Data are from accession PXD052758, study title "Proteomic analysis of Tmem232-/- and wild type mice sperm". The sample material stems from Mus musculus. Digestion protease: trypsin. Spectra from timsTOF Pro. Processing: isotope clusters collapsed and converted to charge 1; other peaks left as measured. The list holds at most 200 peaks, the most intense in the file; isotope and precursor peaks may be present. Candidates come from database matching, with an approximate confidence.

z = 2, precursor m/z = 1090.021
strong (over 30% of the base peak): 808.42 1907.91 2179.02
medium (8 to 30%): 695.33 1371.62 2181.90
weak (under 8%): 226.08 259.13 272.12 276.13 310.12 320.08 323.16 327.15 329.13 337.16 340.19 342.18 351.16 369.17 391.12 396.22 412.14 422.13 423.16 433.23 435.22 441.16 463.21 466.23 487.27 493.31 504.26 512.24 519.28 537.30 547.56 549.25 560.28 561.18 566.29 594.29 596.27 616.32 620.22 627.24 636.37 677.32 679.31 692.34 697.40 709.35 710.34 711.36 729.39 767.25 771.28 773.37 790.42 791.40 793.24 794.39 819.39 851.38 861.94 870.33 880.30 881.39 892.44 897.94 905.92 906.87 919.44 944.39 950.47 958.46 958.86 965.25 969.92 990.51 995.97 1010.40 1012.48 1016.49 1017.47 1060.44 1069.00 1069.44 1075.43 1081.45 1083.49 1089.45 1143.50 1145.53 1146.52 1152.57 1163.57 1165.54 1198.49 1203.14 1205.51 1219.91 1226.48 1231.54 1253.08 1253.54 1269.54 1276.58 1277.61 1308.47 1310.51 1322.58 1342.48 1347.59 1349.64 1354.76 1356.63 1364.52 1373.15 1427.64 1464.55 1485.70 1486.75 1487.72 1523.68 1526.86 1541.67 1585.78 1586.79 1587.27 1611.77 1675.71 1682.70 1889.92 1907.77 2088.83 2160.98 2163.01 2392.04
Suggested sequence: VGDPPQTLPEEPMEVQGAER, probability 0.90
Matched intensity: 66%
Precursor neutral mass: 2178.027 Da
Matched peaks:
m/z 560.28: y5
m/z 919.44: y8
m/z 1016.49: y9
m/z 1145.53: y10
m/z 1371.62: y12
m/z 905.92: y16(2+)
m/z 1907.91: y17
m/z 272.12: b3
m/z 466.23: b5
m/z 594.29: b6
m/z 695.33: b7
m/z 808.42: b8
m/z 1163.57: b11
m/z 1889.92: y17-H2O
m/z 351.16: b4-H2O
m/z 677.32: b7-H2O
m/z 790.42: b8-H2O
m/z 791.40: b8-NH3
m/z 1017.47: b10-NH3
m/z 1146.52: b11-NH3
m/z 566.29: a6
m/z 2179.02: precursor
m/z 537.30: int. PPQTL